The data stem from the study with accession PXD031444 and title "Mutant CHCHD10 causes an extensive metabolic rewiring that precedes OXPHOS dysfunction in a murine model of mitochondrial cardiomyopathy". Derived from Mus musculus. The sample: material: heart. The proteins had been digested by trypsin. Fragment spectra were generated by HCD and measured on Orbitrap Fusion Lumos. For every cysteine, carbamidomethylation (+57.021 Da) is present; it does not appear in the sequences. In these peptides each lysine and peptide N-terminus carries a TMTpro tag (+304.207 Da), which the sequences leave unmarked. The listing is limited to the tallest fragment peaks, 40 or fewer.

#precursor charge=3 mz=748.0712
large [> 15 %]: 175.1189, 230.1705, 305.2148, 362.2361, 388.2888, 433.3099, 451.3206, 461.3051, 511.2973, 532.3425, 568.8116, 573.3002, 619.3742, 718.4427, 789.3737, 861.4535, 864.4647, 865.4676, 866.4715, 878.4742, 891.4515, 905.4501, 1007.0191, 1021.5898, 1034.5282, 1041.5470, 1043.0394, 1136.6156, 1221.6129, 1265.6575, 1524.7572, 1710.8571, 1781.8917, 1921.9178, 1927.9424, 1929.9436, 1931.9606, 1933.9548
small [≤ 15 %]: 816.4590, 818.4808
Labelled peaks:
305.2148  whole tag
362.2361  b1
433.3099  a2
451.3206  y1
461.3051  b2
511.2973  y5(2+)
532.3425  b3
568.8116  y6(2+)
619.3742  b4
718.4427  b5
818.4808  y4-NH3
878.4742  b6
891.4515  y12(2+)
1021.5898  y5
1136.6156  y6
1221.6129  b9
1265.6575  y7
1524.7572  y9
1710.8571  y11
1781.8917  y12
Top candidate: GVASVCVEDWNNRK (confidence 99%)
Modifications: only the fixed ones; Formula: C84[13C]14H158N24[15N]4O29S; Monoisotopic mass: 2241.1821 Da; Precursor mass error: +4.3 ppm; Source protein: Immunoglobulin heavy constant mu (Ighm, P01872); Location: 287-300; Organism: Mus musculus; Neutral mass: 2241.192 Da